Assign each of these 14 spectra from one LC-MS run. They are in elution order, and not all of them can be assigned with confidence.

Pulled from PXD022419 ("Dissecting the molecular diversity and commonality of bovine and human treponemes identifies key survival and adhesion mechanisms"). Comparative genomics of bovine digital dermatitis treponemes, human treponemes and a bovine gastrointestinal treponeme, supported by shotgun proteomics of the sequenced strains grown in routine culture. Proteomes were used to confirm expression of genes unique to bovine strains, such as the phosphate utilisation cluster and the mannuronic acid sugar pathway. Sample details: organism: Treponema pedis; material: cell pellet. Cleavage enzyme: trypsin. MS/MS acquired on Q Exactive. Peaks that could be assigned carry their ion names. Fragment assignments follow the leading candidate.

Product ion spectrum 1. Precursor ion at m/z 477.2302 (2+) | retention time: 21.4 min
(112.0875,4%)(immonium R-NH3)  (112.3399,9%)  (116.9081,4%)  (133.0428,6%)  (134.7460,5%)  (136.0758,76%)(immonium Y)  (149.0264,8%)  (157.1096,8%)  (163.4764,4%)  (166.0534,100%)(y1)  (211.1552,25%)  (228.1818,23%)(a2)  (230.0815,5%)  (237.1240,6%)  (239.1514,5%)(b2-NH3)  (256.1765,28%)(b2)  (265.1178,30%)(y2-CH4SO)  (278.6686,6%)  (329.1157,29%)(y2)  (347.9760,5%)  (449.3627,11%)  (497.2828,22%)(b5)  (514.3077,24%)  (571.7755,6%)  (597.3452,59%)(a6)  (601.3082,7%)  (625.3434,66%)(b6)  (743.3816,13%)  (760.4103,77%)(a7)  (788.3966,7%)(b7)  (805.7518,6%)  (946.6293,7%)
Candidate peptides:
- RVPSGQYM[Oxidation] (98%)
Observed mass: 952.446 Da

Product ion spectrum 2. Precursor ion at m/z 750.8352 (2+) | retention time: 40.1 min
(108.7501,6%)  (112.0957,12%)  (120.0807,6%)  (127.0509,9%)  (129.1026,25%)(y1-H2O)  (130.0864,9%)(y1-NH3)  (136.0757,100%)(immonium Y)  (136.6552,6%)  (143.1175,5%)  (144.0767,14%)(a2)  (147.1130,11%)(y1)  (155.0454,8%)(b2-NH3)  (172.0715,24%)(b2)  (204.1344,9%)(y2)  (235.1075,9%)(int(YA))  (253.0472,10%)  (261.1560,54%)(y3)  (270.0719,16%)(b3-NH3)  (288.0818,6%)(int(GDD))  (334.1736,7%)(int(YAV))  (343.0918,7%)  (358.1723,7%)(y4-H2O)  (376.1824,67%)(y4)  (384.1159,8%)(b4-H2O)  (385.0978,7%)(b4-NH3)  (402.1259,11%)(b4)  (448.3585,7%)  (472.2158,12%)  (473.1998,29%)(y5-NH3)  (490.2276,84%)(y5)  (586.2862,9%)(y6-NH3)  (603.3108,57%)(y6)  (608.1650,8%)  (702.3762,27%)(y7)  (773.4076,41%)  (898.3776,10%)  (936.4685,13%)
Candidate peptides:
- NGDDYYAVINN[Deamidated]GGK (98%)
Observed mass: 1499.656 Da

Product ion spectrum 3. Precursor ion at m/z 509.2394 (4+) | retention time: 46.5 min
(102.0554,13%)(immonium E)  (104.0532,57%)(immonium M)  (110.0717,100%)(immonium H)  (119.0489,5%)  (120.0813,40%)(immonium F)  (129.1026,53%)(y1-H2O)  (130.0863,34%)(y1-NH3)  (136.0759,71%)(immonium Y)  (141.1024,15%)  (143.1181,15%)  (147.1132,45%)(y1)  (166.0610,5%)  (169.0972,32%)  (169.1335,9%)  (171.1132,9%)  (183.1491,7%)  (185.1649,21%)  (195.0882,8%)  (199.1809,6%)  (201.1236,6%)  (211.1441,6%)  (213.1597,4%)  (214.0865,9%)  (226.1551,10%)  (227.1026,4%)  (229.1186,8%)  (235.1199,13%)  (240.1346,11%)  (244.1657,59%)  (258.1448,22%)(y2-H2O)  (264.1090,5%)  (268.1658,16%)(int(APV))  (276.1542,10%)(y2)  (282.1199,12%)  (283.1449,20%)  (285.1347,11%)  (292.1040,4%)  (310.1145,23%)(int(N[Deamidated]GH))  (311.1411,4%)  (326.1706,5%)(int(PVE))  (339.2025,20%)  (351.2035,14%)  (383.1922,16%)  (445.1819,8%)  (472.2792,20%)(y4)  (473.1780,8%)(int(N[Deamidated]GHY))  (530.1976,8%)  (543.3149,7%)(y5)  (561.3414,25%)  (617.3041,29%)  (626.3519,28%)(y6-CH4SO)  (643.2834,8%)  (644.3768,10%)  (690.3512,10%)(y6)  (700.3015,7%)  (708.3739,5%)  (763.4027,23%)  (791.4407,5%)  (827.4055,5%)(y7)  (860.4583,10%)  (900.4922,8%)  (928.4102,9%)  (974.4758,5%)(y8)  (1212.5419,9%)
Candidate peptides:
- MN[Deamidated]GHYGLGIDFHM[Oxidation]APVEK at M+1 (90%)
Observed mass: 2032.928 Da (M+1 peak)

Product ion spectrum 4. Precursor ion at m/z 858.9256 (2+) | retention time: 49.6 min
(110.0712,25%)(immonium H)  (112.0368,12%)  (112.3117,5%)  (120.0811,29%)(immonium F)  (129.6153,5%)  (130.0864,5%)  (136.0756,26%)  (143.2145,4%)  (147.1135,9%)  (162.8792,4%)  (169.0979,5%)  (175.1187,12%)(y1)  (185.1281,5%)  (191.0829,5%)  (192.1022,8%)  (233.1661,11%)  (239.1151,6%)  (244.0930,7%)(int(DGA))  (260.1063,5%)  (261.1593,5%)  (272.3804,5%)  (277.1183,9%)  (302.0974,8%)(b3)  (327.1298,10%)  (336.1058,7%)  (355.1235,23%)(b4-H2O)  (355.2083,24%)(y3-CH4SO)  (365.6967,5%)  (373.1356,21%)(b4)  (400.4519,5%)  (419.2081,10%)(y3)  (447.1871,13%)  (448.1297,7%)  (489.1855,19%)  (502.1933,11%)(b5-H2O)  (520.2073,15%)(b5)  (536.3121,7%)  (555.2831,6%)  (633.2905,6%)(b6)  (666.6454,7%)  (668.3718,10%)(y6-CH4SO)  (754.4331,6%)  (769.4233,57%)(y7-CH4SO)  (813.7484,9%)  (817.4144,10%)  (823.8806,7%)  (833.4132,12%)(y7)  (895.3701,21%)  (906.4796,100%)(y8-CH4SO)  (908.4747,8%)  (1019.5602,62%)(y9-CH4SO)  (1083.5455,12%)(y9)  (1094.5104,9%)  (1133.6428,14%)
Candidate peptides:
- EDGAFIIHTLAEPM[Oxidation]R at M+1 (98%)
Observed mass: 1715.837 Da (M+1 peak)

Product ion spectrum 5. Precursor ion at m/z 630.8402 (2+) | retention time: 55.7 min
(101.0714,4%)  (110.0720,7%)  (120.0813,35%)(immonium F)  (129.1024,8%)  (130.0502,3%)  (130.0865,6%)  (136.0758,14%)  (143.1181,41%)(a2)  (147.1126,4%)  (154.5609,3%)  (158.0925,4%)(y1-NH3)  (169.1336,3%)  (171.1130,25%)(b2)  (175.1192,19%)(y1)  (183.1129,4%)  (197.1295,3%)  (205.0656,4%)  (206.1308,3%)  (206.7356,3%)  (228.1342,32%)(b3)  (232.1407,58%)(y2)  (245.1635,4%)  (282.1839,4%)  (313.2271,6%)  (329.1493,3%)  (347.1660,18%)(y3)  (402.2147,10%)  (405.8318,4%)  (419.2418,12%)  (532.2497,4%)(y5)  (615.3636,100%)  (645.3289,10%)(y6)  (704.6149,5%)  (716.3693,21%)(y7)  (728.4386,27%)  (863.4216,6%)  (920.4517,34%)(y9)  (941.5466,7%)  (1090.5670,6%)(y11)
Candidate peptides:
- GIGLGFALNAN[Deamidated]GR (99%)
Observed mass: 1259.666 Da

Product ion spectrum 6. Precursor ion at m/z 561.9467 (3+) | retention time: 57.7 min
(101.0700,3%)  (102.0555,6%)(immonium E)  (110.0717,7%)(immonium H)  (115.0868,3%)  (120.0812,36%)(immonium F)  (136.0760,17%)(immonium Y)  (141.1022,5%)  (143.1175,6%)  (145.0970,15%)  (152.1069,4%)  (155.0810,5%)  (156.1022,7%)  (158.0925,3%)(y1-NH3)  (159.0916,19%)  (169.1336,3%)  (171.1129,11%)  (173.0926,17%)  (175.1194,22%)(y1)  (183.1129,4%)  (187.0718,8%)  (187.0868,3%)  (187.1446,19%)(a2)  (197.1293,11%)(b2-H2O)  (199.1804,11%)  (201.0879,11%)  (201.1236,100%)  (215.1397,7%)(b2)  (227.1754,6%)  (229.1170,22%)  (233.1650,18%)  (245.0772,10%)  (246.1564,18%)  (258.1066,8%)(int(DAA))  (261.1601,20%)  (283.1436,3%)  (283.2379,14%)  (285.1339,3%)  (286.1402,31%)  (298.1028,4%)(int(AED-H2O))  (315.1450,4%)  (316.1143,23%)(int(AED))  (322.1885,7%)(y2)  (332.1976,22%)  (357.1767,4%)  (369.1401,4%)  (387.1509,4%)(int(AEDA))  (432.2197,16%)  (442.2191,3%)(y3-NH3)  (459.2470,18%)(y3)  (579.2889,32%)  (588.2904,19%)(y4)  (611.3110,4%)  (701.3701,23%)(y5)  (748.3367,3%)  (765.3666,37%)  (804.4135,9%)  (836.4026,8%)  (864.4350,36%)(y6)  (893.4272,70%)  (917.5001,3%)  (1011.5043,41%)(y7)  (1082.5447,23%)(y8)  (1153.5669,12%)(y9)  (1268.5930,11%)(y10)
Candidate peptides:
- ITAEDAAFYIEHFR at M+1 (99%)
Observed mass: 1682.818 Da (M+1 peak)

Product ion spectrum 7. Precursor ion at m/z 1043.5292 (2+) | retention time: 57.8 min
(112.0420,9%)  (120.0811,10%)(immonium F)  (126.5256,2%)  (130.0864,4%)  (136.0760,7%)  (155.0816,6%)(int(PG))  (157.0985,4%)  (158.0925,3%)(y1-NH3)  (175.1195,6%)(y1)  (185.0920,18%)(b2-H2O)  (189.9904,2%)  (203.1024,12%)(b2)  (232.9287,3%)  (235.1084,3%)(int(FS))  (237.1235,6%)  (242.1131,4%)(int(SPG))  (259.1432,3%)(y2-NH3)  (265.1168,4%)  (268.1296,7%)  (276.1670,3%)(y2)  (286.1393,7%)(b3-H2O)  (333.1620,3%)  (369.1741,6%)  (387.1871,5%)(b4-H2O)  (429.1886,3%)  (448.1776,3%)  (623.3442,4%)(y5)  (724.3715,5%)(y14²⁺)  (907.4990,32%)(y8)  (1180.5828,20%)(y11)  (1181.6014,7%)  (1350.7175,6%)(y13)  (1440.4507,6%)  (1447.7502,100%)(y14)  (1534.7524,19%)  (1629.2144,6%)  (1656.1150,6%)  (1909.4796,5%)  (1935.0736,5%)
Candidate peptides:
- TTTTFSPGLGTN[Deamidated]GNISFITR (85%)
Observed mass: 2085.044 Da

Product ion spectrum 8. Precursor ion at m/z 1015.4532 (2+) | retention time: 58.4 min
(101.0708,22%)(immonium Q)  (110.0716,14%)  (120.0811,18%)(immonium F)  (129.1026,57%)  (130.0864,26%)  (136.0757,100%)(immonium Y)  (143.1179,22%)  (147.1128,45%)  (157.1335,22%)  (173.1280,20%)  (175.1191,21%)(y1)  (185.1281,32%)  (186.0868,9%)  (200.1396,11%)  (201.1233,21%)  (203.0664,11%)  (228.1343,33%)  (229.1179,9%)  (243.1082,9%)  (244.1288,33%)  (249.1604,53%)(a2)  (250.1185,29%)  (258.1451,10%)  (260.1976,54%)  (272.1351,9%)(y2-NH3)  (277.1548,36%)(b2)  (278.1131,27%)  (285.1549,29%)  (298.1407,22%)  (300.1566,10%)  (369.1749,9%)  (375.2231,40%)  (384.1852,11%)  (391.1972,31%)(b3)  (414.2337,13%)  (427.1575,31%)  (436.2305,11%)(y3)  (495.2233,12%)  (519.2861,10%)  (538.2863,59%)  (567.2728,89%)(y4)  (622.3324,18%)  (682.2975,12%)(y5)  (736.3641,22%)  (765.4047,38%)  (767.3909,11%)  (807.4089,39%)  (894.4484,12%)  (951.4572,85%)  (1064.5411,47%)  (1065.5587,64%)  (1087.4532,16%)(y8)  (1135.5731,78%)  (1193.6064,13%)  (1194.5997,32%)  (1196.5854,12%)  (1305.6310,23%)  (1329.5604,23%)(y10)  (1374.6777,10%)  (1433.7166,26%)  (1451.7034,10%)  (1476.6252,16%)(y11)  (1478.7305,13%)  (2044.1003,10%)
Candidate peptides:
- LYNYFNQNYQN[Deamidated]MFNR (98%)
Observed mass: 2028.892 Da

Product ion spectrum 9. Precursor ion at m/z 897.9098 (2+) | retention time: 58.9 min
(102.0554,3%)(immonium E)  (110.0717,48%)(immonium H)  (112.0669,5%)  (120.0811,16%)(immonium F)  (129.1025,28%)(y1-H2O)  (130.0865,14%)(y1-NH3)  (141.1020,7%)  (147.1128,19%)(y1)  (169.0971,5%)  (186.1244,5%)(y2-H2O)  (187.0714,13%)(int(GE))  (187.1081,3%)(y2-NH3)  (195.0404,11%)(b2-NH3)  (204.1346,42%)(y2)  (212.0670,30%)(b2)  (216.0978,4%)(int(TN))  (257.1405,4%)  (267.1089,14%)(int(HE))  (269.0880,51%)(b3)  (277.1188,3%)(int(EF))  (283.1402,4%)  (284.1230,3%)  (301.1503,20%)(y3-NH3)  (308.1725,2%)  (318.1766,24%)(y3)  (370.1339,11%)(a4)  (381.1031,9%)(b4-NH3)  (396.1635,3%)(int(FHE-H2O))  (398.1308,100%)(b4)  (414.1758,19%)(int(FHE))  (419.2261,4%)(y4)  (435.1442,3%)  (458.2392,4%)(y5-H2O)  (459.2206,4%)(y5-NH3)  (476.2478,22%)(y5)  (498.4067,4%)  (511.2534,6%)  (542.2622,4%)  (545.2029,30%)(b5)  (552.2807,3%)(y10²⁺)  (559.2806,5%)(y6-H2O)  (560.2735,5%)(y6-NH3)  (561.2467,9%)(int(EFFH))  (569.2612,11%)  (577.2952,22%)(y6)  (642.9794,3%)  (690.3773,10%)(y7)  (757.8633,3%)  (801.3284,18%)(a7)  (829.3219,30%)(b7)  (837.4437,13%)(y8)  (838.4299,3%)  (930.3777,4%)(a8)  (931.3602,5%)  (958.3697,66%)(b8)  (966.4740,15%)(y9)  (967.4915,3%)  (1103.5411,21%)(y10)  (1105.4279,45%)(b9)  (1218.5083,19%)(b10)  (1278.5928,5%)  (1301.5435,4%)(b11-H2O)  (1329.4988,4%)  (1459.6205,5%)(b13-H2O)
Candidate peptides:
- N[Ammonia-loss]NGEFFHEFITGTNGK (35%)
- NN[Ammonia-loss]GEFFHEFITGTNGK (35%)
Observed mass: 1793.805 Da

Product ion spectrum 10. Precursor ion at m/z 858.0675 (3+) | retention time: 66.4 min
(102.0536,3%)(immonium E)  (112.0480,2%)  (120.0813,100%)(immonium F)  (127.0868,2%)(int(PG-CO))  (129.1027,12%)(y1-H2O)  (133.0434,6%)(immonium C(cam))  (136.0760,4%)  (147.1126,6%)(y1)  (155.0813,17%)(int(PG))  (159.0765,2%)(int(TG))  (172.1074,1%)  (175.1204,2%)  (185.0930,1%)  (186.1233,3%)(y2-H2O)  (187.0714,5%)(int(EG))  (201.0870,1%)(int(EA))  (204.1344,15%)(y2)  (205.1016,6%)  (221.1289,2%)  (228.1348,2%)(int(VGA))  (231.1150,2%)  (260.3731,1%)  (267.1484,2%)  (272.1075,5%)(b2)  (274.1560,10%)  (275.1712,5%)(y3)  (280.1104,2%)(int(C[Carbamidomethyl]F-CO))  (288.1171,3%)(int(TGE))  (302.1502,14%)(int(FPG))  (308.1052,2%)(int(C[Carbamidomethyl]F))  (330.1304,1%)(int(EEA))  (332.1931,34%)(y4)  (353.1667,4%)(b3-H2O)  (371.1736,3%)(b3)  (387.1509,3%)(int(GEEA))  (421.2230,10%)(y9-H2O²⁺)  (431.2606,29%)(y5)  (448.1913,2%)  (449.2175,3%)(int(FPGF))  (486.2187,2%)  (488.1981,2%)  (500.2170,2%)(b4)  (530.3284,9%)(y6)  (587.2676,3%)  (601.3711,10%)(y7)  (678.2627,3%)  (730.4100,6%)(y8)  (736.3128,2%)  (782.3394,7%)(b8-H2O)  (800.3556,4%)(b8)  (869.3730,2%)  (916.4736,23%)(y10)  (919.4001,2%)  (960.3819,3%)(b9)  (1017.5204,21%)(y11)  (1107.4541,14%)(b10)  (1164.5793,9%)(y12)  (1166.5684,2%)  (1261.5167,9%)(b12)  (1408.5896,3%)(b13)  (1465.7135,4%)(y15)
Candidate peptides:
- C[Pyro-carbamidomethyl]KVEGSGVC[Carbamidomethyl]FPGFFTGEEAVVGAGK (75%)
Observed mass: 2571.181 Da

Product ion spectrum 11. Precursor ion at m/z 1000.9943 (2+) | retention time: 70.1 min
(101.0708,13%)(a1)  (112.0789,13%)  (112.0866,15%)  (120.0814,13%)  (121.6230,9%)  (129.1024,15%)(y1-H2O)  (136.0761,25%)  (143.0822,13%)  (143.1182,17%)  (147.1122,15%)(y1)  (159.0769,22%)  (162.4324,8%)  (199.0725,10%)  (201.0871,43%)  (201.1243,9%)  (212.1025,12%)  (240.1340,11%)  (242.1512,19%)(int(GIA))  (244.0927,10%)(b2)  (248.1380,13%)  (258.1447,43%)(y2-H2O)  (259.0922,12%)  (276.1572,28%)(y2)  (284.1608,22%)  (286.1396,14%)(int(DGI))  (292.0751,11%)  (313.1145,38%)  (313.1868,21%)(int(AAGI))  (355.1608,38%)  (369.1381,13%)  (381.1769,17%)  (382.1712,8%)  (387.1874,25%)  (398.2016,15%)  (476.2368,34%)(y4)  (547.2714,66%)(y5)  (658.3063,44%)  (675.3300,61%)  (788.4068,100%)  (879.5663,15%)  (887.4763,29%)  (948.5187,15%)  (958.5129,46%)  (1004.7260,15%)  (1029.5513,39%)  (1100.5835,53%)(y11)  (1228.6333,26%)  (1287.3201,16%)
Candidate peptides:
- QDGIASAEQ[Deamidated]QAAGIIAEAEK (25%)
- Q[Deamidated]DGIASAEQQAAGIIAEAEK (20%)
Observed mass: 1999.974 Da

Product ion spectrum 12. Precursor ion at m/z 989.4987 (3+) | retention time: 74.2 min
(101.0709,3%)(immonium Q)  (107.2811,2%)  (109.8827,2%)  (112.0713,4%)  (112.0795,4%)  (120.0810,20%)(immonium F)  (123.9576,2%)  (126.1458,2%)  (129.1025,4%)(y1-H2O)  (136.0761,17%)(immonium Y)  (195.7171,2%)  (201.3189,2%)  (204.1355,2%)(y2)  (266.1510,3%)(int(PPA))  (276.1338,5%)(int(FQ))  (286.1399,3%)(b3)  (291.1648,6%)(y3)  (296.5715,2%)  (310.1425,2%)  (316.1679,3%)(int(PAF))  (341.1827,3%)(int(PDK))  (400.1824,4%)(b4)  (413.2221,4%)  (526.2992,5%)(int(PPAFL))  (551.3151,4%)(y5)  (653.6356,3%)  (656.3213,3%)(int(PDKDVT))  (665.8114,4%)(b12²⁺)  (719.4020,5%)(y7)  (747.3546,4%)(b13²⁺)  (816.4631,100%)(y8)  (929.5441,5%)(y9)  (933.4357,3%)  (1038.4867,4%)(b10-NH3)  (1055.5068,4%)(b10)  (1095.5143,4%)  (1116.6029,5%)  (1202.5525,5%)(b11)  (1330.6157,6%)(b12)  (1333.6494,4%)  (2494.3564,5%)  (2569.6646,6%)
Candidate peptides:
- N[Deamidated]GLNPDKDVTFQYLSSAADIPPAFLSGK (85%)
Observed mass: 2965.474 Da

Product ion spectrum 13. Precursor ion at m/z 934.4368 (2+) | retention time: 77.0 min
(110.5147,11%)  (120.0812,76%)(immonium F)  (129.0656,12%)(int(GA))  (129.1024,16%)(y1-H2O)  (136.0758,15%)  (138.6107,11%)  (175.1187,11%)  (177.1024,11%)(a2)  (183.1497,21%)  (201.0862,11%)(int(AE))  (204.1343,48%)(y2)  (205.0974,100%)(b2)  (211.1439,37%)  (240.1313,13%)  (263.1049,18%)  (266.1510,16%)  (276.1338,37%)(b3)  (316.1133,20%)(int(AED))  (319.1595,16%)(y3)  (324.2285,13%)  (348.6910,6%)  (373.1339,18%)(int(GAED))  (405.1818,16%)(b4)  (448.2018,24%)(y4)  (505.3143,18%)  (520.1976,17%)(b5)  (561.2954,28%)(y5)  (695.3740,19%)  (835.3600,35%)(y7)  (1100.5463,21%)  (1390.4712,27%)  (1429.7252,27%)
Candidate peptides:
- FGAEDLADLVNC[Carbamidomethyl]LEDGK at M+2 (99%)
Observed mass: 1866.859 Da (M+2 peak)

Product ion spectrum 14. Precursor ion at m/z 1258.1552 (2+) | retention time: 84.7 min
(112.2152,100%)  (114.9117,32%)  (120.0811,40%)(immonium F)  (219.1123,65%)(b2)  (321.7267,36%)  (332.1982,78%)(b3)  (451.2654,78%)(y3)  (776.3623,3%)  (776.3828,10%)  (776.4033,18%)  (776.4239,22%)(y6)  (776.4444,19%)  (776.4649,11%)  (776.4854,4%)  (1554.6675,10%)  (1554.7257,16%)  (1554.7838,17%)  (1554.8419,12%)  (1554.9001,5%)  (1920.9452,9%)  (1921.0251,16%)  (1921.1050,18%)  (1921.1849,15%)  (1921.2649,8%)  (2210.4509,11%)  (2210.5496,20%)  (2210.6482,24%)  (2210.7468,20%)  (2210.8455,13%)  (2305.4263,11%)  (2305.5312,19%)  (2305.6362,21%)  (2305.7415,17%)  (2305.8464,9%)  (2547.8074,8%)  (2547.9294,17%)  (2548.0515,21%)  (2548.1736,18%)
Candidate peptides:
- AFLFLANGFEEVEAVTPIDYLR at M+1 (40%)
Observed mass: 2514.296 Da (M+1 peak)